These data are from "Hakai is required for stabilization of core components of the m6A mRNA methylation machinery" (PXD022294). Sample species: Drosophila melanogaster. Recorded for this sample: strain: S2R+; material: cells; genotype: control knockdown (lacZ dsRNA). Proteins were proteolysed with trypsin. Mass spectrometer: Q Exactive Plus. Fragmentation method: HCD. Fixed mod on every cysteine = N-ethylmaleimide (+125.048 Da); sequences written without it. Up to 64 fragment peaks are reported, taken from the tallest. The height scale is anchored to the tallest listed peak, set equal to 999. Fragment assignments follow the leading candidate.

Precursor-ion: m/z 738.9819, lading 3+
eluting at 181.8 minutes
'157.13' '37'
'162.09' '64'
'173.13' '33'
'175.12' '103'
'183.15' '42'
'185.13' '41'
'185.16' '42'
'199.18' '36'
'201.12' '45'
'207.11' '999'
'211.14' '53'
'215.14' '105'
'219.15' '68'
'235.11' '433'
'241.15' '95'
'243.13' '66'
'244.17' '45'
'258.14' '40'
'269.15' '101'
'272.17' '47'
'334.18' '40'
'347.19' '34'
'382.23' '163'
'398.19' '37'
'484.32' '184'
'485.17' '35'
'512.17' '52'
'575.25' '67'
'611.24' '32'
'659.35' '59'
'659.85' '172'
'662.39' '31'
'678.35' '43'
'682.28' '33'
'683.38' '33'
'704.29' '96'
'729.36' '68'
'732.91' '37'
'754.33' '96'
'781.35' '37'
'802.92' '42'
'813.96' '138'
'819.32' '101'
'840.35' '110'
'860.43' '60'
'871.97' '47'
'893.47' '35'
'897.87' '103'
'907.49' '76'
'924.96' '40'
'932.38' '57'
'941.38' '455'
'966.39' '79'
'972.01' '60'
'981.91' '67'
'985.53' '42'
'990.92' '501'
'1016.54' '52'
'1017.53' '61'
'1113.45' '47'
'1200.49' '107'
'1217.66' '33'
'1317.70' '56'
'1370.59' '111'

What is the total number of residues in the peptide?
The peptide is 19 residues long.

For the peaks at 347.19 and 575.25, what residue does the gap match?
Gap: 228.06 | Match: cysteine (C) with N-ethylmaleimide | Residue mass: 228.06

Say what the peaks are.
347.19 [y3] | 575.25 [y4] | 704.29 [y5] | 819.32 [y6] | 966.39 [y7] | 1113.45 [y8] | 1200.49 [y9] | 1370.59 [y11] | 754.33 [y12++] | 840.35 [y14++] | 897.87 [y15++] | 941.38 [y16++] | 990.92 [y17++] | 235.11 [b2] | 334.18 [b3] | 258.14 [y2-H2O] | 932.38 [y16-H2O++] | 981.91 [y17-H2O++] | 207.11 [a2] | 173.13 [int. LS-CO] | 201.12 [int. LS]

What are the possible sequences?
SFVSDGDHGLSFFDECAEK (99%)

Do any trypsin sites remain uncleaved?
There are none.

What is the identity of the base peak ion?
m/z 207.11 is labelled a2, which refers to the first 2 residues (SF), charge 1+, minus CO.

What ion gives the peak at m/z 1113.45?
m/z 1113.45 is labelled y8, which refers to the last 8 residues (FFDECAEK), charge 1+.